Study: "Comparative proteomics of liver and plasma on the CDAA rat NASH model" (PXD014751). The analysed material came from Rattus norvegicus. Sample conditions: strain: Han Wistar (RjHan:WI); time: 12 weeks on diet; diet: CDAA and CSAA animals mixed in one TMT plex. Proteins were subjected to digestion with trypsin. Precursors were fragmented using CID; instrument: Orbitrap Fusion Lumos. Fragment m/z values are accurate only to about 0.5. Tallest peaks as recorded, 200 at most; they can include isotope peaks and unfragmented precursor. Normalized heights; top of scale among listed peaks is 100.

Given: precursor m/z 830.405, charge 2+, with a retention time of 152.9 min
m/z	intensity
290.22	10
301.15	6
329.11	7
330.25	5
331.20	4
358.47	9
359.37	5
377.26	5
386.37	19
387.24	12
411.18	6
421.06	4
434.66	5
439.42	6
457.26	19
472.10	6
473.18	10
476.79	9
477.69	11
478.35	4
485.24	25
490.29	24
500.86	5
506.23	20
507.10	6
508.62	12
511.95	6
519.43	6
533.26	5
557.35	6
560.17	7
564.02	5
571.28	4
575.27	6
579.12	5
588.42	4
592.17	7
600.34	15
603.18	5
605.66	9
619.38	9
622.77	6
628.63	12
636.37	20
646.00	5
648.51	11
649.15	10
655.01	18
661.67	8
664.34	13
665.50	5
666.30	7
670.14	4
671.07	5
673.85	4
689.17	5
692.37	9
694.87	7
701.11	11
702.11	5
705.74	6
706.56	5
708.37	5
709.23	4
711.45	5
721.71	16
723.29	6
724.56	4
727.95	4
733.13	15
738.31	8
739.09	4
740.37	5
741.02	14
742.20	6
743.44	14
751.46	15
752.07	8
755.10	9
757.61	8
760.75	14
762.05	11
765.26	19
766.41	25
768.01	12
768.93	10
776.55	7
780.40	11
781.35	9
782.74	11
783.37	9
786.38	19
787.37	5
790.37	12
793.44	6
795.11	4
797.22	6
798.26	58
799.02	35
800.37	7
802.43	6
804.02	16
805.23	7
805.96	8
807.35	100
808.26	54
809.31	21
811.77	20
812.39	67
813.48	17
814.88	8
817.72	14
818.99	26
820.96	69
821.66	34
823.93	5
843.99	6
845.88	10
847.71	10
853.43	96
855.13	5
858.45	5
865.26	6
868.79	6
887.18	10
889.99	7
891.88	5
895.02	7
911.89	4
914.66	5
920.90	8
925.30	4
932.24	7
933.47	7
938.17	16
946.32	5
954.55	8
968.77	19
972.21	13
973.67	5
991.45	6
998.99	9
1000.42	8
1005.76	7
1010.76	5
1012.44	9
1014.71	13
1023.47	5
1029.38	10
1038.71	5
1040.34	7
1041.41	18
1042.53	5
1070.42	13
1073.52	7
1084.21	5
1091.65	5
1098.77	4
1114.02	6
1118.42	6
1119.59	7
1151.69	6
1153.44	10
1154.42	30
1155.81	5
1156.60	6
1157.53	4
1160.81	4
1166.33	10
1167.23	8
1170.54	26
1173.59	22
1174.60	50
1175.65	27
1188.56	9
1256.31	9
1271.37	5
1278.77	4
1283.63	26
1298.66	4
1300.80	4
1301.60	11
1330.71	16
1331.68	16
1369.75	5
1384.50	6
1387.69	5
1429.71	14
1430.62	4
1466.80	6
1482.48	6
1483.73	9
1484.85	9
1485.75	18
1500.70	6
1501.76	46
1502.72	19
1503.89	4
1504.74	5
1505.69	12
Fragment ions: 490.29 y4; 619.38 y5 +E; 853.43 y7 +FS; 1154.42 y10 +GED; 1283.63 y11 +E; 377.26 b1 +[TMT6plex]-F; 506.23 b2 +E; 692.37 b4 +GE; 807.35 b5 +D; 954.55 b6 +F; 1041.41 b7 +S; 1170.54 b8 +E; 1485.75 b11 +TLT; 1023.47 b7-H2O; 478.35 a2; 664.34 a4; 820.96 parent-H2O^2+; 507.10 b2 isotope; 808.26 b5 isotope; 1042.53 b7 isotope
Best match: [TMT6plex]-FEGEDFSETLTR (0.99)
Mods: a TMT 6/10/11-plex tag on the N-terminus | Theoretical neutral mass: 1658.7991 Da | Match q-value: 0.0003 | Protein: Endoplasmic reticulum chaperone BiP (Hspa5, P06761) | Residues: 313-324 | Taxon: Rattus norvegicus | Precursor neutral mass: 1658.795 Da | Termini: one end was not made by the enzyme | Residues the ladder does not order: G3-E4, T9-T11